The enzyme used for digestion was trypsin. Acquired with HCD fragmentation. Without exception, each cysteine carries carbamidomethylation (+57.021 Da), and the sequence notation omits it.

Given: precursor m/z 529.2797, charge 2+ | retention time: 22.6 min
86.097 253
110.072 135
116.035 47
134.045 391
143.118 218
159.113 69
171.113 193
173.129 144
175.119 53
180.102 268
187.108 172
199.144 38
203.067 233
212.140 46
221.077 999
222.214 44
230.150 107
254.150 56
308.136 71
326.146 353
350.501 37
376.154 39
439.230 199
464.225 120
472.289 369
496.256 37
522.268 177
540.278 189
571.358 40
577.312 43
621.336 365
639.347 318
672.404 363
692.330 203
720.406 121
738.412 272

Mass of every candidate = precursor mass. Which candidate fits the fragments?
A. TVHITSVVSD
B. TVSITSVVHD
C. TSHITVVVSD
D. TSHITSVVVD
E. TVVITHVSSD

C, peptide TSHITVVVSD. b and y ions matched to peaks: 4 for A, 1 for B, 7 for C, 4 for D and 2 for E.

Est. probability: 99%
Peaks accounted for: 86.10: imm. L/I; 110.07: imm. H; 116.04: y1-H2O; 134.05: y1; 159.11: int. VS-CO; 187.11: int. VS; 199.14: int. VV; 203.07: y2-H2O; 221.08: y2; 308.14: b3-H2O; 326.15: b3; 439.23: b4; 522.27: b5-H2O; 540.28: b5; 621.34: b6-H2O; 639.35: b6; 720.41: b7-H2O; 738.41: b7